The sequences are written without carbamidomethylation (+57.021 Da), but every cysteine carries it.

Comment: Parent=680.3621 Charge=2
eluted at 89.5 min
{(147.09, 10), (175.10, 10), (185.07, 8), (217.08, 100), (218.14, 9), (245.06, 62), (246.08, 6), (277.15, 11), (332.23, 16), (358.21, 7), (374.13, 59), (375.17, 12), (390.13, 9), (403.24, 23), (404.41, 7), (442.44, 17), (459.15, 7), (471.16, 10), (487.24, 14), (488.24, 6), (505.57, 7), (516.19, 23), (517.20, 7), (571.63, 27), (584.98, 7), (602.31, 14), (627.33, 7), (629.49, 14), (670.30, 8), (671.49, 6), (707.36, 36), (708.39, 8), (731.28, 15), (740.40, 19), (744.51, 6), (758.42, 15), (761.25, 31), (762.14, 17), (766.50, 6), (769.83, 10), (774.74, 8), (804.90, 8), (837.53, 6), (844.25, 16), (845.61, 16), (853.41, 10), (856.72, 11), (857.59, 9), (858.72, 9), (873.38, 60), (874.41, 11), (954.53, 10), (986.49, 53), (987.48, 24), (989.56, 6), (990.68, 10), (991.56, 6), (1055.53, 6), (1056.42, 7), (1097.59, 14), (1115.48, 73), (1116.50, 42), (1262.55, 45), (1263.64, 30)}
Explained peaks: y1 +K (147.09); y2 +A (218.14); y3 +N (332.23); y4 +A (403.24); y5 +L (516.19); y6 +L (629.49); y7 +E (758.42); y8 +D (873.38); y9 +L (986.49); y10 +E (1115.48); y11 +F (1262.55); b2 +PF (245.06); b3 +E (374.13); b4 +L (487.24); b5 +D (602.31); b6 +E (731.28); b7 +L (844.25); y7-H2O (740.40); y10-H2O (1097.59); a2 (217.08); a4 (459.15); b3 iso1 (375.17); y4 iso1 (404.41); b4 iso1 (488.24); y5 iso1 (517.20); y8 iso1 (874.41); y9 iso1 (987.48); y10 iso1 (1116.50); y11 iso1 (1263.64)
Interpretation: PFELDELLANAK
Certainty: 90%
Not ruled out: EDEKGNTVIVGAK (5%)
The fragments do not clearly separate these candidates.
Monoisotopic mass: 1358.7082 Da
Precursor error: +1.1 ppm
Backbone bonds with an ion: 11 of 11
Neutral mass: 1358.710 Da
Residues the ladder does not order: none

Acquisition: The digesting enzyme was trypsin. Instrument: Orbitrap Fusion, HCD. Fragments were measured at unit resolution, so match them within 0.5 m/z.